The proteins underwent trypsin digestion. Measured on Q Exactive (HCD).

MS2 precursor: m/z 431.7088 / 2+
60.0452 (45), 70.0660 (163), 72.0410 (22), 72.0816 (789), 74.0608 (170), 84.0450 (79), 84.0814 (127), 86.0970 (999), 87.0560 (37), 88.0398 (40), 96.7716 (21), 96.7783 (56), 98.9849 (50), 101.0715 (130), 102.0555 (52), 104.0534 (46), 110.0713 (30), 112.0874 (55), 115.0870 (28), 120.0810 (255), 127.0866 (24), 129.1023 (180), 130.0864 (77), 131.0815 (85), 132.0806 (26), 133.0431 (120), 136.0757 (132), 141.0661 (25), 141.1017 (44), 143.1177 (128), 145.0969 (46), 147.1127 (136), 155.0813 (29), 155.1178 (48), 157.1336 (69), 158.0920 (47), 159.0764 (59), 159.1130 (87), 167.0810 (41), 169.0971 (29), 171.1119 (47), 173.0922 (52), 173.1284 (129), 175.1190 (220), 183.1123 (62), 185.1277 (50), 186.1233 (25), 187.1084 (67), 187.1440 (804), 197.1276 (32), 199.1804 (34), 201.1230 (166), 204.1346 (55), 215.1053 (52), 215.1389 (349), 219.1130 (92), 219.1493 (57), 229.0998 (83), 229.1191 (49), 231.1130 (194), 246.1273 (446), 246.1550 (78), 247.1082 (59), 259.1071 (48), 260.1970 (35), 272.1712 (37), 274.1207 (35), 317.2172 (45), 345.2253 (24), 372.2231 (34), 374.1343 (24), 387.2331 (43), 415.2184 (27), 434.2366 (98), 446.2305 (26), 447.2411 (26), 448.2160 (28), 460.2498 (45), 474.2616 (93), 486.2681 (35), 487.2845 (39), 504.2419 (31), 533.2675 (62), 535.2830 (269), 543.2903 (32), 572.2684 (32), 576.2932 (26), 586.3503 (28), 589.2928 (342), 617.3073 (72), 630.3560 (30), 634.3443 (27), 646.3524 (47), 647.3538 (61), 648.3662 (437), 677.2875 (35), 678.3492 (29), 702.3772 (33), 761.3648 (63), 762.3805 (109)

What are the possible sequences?
C(cam)LEDVAR - 99%

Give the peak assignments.
imm. V 72.0816 | imm. E-H2O 84.0450 | imm. L/I 86.0970 | imm. D 88.0398 | imm. E 102.0555 | imm. R-NH3 112.0874 | a1 133.0431 | y1-NH3 158.0920 | y1 175.1190 | a2 246.1273 | y2 246.1550 | b2 274.1207 | y3 345.2253 | y4 460.2498 | y5-NH3 572.2684 | y5 589.2928 | y6 702.3772